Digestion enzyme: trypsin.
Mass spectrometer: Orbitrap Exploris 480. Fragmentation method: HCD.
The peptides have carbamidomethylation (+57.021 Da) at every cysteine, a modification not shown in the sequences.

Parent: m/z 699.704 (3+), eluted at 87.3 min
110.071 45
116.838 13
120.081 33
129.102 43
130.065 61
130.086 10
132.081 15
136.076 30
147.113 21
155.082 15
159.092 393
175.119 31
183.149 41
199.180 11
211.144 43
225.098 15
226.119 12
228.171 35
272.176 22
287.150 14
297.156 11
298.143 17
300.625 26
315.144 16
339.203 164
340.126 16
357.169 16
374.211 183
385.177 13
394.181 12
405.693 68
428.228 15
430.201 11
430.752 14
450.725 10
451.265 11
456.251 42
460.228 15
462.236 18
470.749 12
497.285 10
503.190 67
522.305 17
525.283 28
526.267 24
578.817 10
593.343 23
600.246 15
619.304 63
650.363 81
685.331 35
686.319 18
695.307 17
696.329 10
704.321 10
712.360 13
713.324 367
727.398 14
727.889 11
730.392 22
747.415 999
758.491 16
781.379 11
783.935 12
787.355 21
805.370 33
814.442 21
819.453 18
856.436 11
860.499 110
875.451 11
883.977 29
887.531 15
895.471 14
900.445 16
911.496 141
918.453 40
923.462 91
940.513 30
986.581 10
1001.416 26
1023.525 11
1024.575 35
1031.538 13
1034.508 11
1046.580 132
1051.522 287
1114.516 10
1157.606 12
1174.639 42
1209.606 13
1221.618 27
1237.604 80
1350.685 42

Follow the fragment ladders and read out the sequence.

The neutral mass is 2096.090 Da for the 3+ precursor at m/z 699.704.

y ions, from the C-terminus, starting at water plus a proton (19.018):
y1 175.119: +156.101 = R
y3 451.265: +276.146 = tentatively L/I + Y, order unknown
y4 522.305: +71.040 = A
y5 593.343: +71.038 = A
y6 650.363: +57.020 = G
y7 747.415: +97.052 = P
y8 860.499: +113.084 = L/I
y9 1046.580: +186.081 = W
y10 1174.639: +128.059 = Q
Spacing between the final y ion and MH+: 922.46 = an unread stretch

b series, N-terminal residue first, counted from a proton (1.007):
b2 225.098: +224.091 = tentatively H + S, order unknown
b3 340.126: +115.028 = D
b4 503.190: +163.064 = Y
b5 600.246: +97.056 = P
b6 713.324: +113.078 = L/I
b8 923.462: +210.138 = tentatively L/I + P, order unknown
b9 1051.522: +128.060 = Q
b10 1237.604: +186.082 = W
b11 1350.685: +113.081 = L/I

Sequence with mass gaps: <224.091>DYPL<210.138>QWLPGAA<276.146>R. L = Leu or Ile.

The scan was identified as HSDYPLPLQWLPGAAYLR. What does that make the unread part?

HS accounts for the 224.091 gap (calc. 224.091).
PL accounts for the 210.138 gap (calc. 210.137).
YL accounts for the 276.146 gap (calc. 276.147).
Whole peptide: calculated 2096.084 Da, measured 2096.090.

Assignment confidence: firm, 99%
What each peak is: imm. H (110.071) | imm. Y (136.076) | int. PG (155.082) | imm. W (159.092) | y1 (175.119) | int. PL-CO (183.149) | int. PL (211.144) | b2 (225.098) | int. PGA (226.119) | int. QW-CO (287.150) | int. PGAA (297.156) | b5++ (300.625) | int. QW (315.144) | int. PLQ (339.203) | b3 (340.126) | b6++ (357.169) | y7++ (374.211) | b7++ (405.693) | int. LQW (428.228) | y8++ (430.752) | y3 (451.265) | b8++ (462.236) | b4 (503.190) | y4 (522.305) | int. PLQW (525.283) | b9++ (526.267) | y5 (593.343) | b5 (600.246) | b10++ (619.304) | y6 (650.363) | a6 (685.331) | b6 (713.324) | y7-NH3 (730.392) | y7 (747.415) | y8 (860.499) | a8 (895.471) | b8 (923.462) | a9 (1023.525) | y9 (1046.580) | b9 (1051.522) | y10-NH3 (1157.606) | y10 (1174.639) | a10 (1209.606) | b10 (1237.604) | b11 (1350.685)